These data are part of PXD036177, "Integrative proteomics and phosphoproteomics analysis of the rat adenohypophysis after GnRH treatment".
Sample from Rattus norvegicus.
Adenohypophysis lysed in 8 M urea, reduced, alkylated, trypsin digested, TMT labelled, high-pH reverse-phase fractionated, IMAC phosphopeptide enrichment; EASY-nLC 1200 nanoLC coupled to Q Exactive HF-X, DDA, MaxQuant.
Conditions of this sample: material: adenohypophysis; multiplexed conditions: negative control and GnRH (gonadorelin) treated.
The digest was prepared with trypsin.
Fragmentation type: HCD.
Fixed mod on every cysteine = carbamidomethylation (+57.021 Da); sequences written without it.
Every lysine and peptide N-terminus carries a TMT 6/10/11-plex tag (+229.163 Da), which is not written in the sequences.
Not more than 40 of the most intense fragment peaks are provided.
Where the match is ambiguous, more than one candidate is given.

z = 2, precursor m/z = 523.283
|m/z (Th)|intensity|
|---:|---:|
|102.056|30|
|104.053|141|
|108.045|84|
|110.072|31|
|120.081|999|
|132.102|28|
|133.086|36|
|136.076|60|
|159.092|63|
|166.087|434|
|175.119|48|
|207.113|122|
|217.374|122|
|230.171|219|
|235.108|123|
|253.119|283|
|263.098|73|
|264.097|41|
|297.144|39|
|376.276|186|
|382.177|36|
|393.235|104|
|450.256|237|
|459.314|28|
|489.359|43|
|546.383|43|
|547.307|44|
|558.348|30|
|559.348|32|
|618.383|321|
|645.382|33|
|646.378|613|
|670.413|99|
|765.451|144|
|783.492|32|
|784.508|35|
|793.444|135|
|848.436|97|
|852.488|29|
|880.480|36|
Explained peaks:
166.087	y1
253.119	y2
393.235	b1
450.256	b2
547.307	b3
646.378	b4
793.444	b5
880.480	b6
235.108	y2-H2O
382.177	y3-H2O
618.383	a4
765.451	a5
852.488	a6
120.081	F immonium
136.076	Y immonium
230.171	cleaved tag
Rank 1: YGPVFSF, almost certain
Modified residues: only the fixed ones; Calculated mass: 1044.5483 Da; Intensity explained: 72%; Backbone bonds with an ion: 6 of 6; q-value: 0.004; Organism: Rattus norvegicus; Observed mass: 1044.551 Da; Order taken from the database: none